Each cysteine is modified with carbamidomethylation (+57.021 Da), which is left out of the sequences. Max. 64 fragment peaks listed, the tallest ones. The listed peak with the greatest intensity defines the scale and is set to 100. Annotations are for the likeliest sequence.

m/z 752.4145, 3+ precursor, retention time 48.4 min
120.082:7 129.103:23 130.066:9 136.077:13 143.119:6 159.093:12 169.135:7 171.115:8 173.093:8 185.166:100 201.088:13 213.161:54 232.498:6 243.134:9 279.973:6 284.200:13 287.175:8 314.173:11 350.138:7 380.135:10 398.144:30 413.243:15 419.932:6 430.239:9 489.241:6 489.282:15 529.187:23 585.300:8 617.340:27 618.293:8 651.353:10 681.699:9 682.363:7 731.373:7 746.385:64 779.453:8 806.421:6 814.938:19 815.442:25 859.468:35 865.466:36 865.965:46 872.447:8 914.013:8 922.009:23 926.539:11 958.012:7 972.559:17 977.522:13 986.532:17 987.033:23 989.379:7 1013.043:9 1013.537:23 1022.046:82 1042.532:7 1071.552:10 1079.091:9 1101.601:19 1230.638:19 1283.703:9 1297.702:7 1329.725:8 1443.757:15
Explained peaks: 489.282 y4; 617.340 y5; 746.385 y6; 859.468 y7; 430.239 y7(2+); 972.559 y8; 1101.601 y9; 1230.638 y10; 1329.725 y11; 1443.757 y12; 814.938 y14(2+); 865.466 y15(2+); 922.009 y16(2+); 986.532 y17(2+); 1022.046 y18(2+); 681.699 y18(3+); 213.161 b2; 284.200 b3; 413.243 b4; 926.539 b9; 1283.703 b12; 129.103 y1-H2O; 130.066 y2-NH3(2+); 806.421 y14-NH3(2+); 977.522 y17-H2O(2+); 1013.043 y18-H2O(2+); 1013.537 y18-NH3(2+); 185.166 a2; 173.093 int AE-CO; 201.088 int AE; 243.134 int EL; 287.175 int TGK; 314.173 int IAE; 815.442 y14(2+) 13C; 865.965 y15(2+) 13C; 987.033 y17(2+) 13C
Best hit: VIAELTGKNVEELIEQGREK
Match confidence: 0.99
Chemical formula: C97H167N27O34
Calculated monoisotopic mass: 2254.2169 Da
Share of listed intensity explained: 77%
Bonds covered: 14 of 19

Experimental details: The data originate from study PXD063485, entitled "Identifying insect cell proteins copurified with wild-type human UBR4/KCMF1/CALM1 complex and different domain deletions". The sample originates from Trichoplusia ni. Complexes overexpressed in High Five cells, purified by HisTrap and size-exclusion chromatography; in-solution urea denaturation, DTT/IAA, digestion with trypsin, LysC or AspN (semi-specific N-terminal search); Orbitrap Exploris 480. Recorded for this sample: strain: High Five cells; material: purified recombinant human UBR4/KCMF1/CALM1 complex with copurified insect proteins; extract: HisTrap affinity and size-exclusion purification. Proteins were proteolysed with trypsin. Which instrument and fragmentation? Orbitrap Exploris 480 and HCD.